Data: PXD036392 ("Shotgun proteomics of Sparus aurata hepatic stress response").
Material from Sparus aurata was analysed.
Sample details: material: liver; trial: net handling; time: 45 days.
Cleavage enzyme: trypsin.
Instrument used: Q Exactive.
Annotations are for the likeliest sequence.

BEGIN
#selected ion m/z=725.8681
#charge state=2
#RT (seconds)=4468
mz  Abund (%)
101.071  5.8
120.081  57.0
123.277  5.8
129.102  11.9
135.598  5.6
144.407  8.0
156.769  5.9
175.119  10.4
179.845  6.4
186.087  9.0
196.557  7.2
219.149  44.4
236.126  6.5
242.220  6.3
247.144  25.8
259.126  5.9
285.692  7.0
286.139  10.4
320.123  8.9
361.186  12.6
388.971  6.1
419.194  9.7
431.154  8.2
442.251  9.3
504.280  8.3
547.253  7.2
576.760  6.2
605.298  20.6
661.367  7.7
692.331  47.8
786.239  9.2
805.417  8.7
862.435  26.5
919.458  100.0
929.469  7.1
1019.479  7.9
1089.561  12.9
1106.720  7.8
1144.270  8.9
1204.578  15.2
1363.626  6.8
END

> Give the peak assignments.
y1 +R 175.119, y7 605.298, y8 +S 692.331, y9 +L 805.417, y10 +G 862.435, y11 +G 919.458, y13 +GI 1089.561, y14 +D 1204.578, b2 +VF 247.144, b4 +DG 419.194, a2 219.149, int. GGA 186.087, int. DGI 286.139, int. FDG 320.123, imm F 120.081

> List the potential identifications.
VFDGIGGLSGGGATSR 0.99

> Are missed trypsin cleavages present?
No site was missed.

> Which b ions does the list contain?
b2 and b4.